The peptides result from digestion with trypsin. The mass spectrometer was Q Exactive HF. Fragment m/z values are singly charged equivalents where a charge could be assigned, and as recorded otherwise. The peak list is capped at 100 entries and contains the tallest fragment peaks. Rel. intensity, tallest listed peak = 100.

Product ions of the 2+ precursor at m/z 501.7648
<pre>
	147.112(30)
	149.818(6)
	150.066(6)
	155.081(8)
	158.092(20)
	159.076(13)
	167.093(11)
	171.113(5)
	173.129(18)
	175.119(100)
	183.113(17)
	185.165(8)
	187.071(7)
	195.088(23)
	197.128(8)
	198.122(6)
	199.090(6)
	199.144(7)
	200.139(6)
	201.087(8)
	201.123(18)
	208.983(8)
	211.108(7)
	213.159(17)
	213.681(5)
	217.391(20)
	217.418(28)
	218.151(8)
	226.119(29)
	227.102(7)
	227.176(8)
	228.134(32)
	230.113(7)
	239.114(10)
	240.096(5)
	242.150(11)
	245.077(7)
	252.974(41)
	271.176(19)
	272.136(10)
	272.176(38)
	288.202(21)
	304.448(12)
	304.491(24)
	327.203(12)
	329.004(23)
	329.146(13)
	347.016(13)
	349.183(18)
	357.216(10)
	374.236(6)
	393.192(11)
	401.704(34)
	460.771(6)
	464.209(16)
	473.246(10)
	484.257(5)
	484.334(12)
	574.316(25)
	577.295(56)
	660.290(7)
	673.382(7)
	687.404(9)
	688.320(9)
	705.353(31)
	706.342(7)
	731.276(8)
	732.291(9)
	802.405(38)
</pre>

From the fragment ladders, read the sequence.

The precursor ion at m/z 501.7648 carries charge 2+, so its neutral mass is 1001.515 Da.

y ions: C-terminus first, starting mass water plus a proton (19.018):
y1 175.119: +156.101 = R
y3 349.183: +174.064 = possibly A + C, or S + S
y4 464.209: +115.026 = D
y5 577.295: +113.086 = L/I
y6 705.353: +128.058 = Q
y7 802.405: +97.052 = P
What remains between the final y ion and the whole peptide (MH+)? 200.12 = possibly L/I + S, or T + V

Together the steps give [200.12 Da]PQLD[174.064 Da]R, with each open stretch written as its mass. I and L are not distinguished.

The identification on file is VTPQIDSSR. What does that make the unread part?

200.12 Da is VT, whose residues add up to 200.116.
174.064 Da is SS, whose residues add up to 174.064.
Total: 1001.514 Da calculated, 1001.515 Da from the precursor.

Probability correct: 0.99
Assigned peaks:
175.119  y1
577.295  y5
802.405  y7
401.704  y7(2+)
705.353  y6
158.092  y1-NH3
349.183  y3
173.129  a2
201.123  b2
183.113  b2-H2O
464.209  y4
393.192  y7-NH3(2+)
688.320  y6-NH3